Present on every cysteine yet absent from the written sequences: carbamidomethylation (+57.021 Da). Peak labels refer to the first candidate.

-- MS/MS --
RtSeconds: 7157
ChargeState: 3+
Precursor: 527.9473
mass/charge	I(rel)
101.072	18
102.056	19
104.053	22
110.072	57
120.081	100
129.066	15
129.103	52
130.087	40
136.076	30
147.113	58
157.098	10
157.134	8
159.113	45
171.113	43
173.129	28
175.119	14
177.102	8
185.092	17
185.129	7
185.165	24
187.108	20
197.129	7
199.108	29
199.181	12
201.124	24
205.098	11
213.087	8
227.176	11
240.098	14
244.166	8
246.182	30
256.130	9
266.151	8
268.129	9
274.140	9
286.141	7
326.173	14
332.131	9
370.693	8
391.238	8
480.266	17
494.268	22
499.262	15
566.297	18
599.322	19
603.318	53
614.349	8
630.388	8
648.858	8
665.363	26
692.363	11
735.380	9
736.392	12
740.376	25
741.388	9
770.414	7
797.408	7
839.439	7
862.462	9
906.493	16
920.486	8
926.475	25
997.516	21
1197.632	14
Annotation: [(147.113, "y1"), (391.238, "y3"), (603.318, "y5"), (740.376, "y6"), (370.693, "y6(2+)"), (839.439, "y7"), (926.475, "y8"), (997.516, "y9"), (499.262, "y9(2+)"), (1197.632, "y11"), (599.322, "y11(2+)"), (648.858, "y12(2+)"), (692.363, "y13(2+)"), (494.268, "y14(3+)"), (199.108, "b2"), (286.141, "b3"), (129.103, "y1-H2O"), (130.087, "y1-NH3"), (268.129, "b3-H2O"), (171.113, "a2"), (256.130, "int(SVS-H2O)"), (274.140, "int(SVS)"), (326.173, "int(PDL)"), (104.053, "imm. M"), (110.072, "imm. H")]
Proposed peptide: TPSVSLASVHPDLMK
Certainty: 99%
Could also be: none in contention
Modifications: none
Precursor mass error: -2.0 ppm
Bonds covered: 11 of 14
From protein: Vacuolar fusion protein CCZ1 homolog (CCZ1, Q5ZLN2)
Protein positions: 391-405
Observed mass: 1580.820 Da
Order not shown by the fragments: S5-L6, P11-D12, L13-M14

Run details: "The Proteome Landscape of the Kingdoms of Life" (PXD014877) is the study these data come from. Recorded for this sample: organism: Gallus gallus; fraction: high-pH fraction 7. Digest: trypsin. Acquisition details: instrument Q Exactive, fragmentation HCD.